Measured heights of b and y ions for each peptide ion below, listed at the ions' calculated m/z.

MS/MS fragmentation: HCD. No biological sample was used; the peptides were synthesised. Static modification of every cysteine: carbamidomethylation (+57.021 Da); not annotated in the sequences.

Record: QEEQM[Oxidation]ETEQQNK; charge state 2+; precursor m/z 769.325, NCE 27
147.113 25 y1
258.108 70 b2
261.156 75 y2
387.151 40 b3
389.214 40 y3
515.210 10 b4
517.273 65 y4
576.253 25 y9++
640.775 15 y10++
646.315 55 y5
747.363 100 y6
791.288 10 b6
876.406 90 y7
1021.378 5 b8
1023.441 75 y8
1149.436 5 b9
1151.500 30 y9
1280.542 50 y10

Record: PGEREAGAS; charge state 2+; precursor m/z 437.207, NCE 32
106.050 45 y1
155.081 9 b2
177.087 10 y2
220.616 2 b4++
284.124 3 b3
285.138 8 b5++
320.656 9 b6++
349.167 18 b7++
384.685 11 b8++
440.225 7 b4
569.268 9 b5
590.289 8 y6
640.305 8 b6
697.326 82 b7
719.332 12 y7
768.363 32 b8
776.353 100 y8

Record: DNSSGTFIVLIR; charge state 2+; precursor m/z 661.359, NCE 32
175.119 31 y1
230.077 80 b2
288.203 21 y2
317.109 15 b3
401.287 45 y3
404.141 1 b4
461.163 1 b5
500.355 61 y4
562.210 2 b6
613.440 58 y5
709.279 2 b7
760.508 72 y6
861.556 39 y7
918.577 100 y8
1005.609 78 y9
1092.641 59 y10

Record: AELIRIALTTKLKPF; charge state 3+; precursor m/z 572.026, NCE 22
166.086 33 y1
201.087 18 b2
263.139 28 y2
314.171 3 b3
316.710 4 y5++
348.724 3 b6++
367.234 8 y6++
384.242 10 b7++
391.234 2 y3
417.758 15 y7++
440.784 5 b8++
474.300 5 y8++
491.308 5 b9++
504.318 12 y4
566.360 100 y10++
605.880 4 b11++
632.413 7 y5
644.411 5 y11++
662.422 5 b12++
700.953 9 y12++
726.469 26 b13++
733.461 7 y6
757.495 26 y13++
767.477 6 b7
822.016 3 y14++
834.508 8 y7
880.561 6 b8
947.592 3 y8
1082.657 3 b10

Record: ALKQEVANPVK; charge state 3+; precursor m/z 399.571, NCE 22
147.113 9 y1
172.121 3 y3++
185.128 13 b2
229.142 3 y4++
246.181 3 y2
264.661 5 y5++
285.666 12 b5++
313.223 1 b3
314.195 3 y6++
335.200 12 b6++
343.234 42 y3
370.719 3 b7++
427.740 4 b8++
441.282 5 b4
442.745 1 y8++
457.277 33 y4
506.793 83 y9++
528.314 100 y5
563.335 31 y10++
570.325 52 b5
627.382 11 y6
669.393 12 b6
740.430 5 b7
756.425 4 y7
854.473 2 b8
884.484 6 y8

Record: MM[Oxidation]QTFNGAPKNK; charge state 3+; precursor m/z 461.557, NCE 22
147.113 6 y1
243.655 12 y4++
261.156 6 y2
279.083 26 b2
279.174 4 y5++
307.685 6 y6++
364.706 9 y7++
407.142 6 b3
438.240 8 y8++
486.303 81 y4
488.764 25 y9++
508.189 18 b4
552.793 100 y10++
557.341 5 y5
614.362 20 y6
618.779 5 b11++
626.311 68 y11++
655.258 7 b5
728.405 12 y7
769.301 1 b6
826.322 16 b7
875.473 4 y8
897.359 2 b8
976.521 2 y9

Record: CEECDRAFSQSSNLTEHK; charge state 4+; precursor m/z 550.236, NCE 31
147.113 17 y1
257.635 4 y4++
284.172 45 y2
290.081 34 b2
314.177 9 y5++
371.198 11 y6++
413.214 15 y3
414.714 13 y7++
419.123 15 b3
425.645 6 b6++
458.230 15 y8++
461.163 17 b7++
514.262 100 y4
522.259 2 y9++
534.697 32 b8++
565.775 6 y10++
578.213 42 b9++
593.941 9 y15+++
627.346 53 y5
636.955 15 y16+++
642.243 26 b10++
679.969 4 y17+++
685.759 15 b11++
741.389 60 y6
810.392 8 y14++
828.421 32 y7
890.408 8 y15++
915.453 26 y8
921.319 11 b7
1068.387 21 b8
1155.419 9 b9
1283.478 4 b10